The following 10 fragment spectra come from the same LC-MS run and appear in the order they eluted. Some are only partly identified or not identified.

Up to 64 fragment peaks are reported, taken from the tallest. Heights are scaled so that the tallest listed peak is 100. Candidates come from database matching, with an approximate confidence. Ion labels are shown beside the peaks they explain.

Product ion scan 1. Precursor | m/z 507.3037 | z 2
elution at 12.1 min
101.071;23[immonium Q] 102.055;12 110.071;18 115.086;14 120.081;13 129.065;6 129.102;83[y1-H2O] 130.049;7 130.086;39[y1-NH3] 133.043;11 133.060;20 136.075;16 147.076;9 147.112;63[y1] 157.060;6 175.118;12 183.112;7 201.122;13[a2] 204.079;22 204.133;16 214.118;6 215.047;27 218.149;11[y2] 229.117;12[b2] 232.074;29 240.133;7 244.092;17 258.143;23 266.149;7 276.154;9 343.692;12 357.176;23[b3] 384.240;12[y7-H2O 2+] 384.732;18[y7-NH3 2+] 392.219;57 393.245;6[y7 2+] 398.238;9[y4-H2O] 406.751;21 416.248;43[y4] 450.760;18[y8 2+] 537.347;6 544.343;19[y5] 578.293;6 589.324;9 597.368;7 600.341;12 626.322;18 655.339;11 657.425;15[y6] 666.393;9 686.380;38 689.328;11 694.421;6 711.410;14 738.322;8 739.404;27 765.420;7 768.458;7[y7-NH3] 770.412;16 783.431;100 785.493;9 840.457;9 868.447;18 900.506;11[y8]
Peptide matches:
#1 LDQLKPTAK | secure
Mass error: +1.1 ppm
Explained intensity: 36%
Source protein: Nesprin-1-like (LOC116308019, A0A6P8J3K3)
Measured neutral mass: 1012.593 Da
Order not fixed by the main ion series: P6-T7

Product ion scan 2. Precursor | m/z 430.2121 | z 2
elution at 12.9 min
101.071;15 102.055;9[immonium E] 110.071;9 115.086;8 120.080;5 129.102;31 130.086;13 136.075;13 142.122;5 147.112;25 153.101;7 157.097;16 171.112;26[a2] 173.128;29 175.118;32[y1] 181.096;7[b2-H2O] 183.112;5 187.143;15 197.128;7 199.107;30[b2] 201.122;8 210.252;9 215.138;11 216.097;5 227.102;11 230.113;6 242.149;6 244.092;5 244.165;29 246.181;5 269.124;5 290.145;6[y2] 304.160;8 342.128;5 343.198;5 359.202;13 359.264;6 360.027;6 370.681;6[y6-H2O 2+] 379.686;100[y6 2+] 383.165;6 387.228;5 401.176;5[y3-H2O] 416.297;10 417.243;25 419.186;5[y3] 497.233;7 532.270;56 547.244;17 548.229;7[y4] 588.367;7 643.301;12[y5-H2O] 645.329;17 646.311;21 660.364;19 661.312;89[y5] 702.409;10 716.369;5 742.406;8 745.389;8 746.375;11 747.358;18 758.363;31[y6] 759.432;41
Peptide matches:
#1 TPLEEDR | secure
Mass error: +1.6 ppm
Explained intensity: 36%
Source protein: Trichohyalin-like isoform X1 (LOC116302387, A0A6P8IMB6)
Measured neutral mass: 858.410 Da
Order not fixed by the main ion series: none
Further peaks fit a co-eluting peptide: VGNTQIVK/2 at m/z 429.76, with 147.112 [y1] | 157.097 [b2] | 246.181 [y2] | 359.264 [y3] | 588.367 [y5] | 702.409 [y6] | 759.432 [y7]

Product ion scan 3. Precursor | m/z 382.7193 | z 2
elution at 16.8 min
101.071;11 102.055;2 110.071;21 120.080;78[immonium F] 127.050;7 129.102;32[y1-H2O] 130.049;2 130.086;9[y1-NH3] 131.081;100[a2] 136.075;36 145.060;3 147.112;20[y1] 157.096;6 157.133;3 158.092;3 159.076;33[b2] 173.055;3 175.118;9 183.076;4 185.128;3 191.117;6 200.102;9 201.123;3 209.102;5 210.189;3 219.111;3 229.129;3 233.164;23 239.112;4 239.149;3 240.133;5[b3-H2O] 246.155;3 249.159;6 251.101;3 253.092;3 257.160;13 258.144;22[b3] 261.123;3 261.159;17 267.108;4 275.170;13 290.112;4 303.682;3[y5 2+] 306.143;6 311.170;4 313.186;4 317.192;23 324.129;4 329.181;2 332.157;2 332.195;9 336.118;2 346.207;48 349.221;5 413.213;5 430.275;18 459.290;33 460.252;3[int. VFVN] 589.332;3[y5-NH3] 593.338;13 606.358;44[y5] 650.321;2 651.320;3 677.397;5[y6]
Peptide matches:
#1 SAVFVNK | favoured
Measured neutral mass: 763.424 Da

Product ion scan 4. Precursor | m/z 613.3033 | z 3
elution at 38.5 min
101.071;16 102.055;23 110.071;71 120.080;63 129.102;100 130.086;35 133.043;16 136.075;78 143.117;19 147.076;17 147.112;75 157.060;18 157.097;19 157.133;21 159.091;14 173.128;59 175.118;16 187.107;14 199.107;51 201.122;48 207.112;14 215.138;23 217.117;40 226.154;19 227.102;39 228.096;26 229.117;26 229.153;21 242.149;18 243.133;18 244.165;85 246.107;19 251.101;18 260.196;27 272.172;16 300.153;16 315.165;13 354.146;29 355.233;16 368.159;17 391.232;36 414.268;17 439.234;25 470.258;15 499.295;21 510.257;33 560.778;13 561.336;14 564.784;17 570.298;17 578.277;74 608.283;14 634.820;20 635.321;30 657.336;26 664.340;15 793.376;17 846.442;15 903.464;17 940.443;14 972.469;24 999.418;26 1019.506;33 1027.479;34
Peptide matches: unidentified
Measured neutral mass: 1836.888 Da

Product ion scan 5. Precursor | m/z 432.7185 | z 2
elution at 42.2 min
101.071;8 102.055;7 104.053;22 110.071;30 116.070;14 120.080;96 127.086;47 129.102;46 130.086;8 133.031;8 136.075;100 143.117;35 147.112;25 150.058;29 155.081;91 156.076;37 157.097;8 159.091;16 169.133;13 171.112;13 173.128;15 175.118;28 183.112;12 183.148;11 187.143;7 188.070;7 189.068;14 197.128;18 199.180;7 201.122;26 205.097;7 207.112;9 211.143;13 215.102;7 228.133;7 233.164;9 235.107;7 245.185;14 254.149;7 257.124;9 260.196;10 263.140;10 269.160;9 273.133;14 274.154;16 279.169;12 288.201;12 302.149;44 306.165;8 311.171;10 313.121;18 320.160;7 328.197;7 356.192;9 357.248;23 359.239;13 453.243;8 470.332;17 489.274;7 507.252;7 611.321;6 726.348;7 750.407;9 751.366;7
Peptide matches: not identified
Measured neutral mass: 863.422 Da

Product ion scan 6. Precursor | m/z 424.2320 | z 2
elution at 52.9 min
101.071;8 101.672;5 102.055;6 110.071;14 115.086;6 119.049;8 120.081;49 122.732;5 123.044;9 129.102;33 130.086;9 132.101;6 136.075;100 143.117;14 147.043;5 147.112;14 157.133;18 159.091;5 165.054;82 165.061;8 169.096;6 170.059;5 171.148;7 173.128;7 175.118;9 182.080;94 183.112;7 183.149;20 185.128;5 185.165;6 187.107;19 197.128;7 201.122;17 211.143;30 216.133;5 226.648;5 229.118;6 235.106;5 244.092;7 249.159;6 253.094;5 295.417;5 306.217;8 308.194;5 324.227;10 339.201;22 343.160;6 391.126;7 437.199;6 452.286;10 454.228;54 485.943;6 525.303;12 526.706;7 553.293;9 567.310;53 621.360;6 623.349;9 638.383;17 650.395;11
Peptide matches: none found
Measured neutral mass: 846.449 Da

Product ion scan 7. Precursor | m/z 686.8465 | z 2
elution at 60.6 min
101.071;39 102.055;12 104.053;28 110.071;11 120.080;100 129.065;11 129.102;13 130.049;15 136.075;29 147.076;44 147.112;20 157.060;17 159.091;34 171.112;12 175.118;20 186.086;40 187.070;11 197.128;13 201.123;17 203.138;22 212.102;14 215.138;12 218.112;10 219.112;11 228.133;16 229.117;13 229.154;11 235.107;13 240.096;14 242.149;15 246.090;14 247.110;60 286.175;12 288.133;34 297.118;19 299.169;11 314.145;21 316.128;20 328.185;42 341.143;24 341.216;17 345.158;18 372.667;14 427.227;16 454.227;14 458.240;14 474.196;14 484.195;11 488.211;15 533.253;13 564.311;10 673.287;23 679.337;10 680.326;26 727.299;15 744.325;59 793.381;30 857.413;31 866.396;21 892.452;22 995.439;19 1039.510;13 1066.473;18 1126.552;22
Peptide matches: no peptide assigned
Measured neutral mass: 1371.678 Da

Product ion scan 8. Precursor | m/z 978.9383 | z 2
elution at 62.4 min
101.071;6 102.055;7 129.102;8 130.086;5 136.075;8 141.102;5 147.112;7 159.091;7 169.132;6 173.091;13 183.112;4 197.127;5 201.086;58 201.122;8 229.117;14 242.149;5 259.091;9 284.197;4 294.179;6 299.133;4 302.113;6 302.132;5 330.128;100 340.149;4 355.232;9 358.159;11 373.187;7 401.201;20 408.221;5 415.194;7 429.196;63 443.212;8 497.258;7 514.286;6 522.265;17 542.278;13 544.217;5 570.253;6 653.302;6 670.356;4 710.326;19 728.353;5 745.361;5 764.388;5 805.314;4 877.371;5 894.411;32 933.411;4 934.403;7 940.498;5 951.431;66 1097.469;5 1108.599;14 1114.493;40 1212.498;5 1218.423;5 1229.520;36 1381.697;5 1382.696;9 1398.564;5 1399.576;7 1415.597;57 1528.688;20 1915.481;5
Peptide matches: not identified
Measured neutral mass: 1955.862 Da

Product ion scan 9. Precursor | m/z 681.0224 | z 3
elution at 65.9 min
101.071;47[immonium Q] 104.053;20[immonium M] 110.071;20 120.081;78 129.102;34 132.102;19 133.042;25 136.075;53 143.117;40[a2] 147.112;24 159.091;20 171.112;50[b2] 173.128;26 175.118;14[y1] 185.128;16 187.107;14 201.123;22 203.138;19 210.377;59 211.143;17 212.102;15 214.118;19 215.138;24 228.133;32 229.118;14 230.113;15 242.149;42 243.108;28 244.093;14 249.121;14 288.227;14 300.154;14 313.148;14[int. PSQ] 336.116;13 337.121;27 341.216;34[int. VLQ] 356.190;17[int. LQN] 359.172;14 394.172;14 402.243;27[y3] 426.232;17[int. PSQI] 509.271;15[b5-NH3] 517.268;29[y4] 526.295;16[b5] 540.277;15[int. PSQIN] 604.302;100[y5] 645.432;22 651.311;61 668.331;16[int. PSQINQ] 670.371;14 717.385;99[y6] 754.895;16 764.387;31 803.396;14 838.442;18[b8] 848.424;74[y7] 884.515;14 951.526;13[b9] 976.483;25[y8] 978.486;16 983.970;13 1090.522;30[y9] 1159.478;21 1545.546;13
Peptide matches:
#1 AVLQNPSQINQMLSDLNR | secure
Mass error: +1.5 ppm
Explained intensity: 42%
Source protein: DNA-binding protein RFX2-like isoform X1 (LOC116294821, A0A6P8HPP2)
Measured neutral mass: 2040.045 Da
Order not fixed by the main ion series: A1-V2, L3-N5, P6-Q8, L16-N17

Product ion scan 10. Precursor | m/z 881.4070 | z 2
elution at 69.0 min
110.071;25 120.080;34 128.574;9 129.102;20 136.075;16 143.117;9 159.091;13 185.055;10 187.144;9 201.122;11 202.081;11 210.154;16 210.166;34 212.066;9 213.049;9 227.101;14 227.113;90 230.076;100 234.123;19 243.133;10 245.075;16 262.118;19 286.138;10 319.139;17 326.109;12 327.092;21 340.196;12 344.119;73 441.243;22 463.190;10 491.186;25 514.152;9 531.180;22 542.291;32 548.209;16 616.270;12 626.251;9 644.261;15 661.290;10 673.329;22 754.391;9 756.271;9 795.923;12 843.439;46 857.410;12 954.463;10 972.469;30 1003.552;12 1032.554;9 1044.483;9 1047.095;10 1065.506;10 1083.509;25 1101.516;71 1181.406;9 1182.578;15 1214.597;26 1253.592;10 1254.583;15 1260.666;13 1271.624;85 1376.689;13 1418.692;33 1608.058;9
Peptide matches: not identified
Measured neutral mass: 1760.799 Da

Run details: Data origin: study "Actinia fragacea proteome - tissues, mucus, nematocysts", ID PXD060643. The sample originates from Actinia fragacea. Sample details: extract: SDT buffer protein extract, trypsin digest. Digested with trypsin. Instrument for these spectra: Q Exactive HF.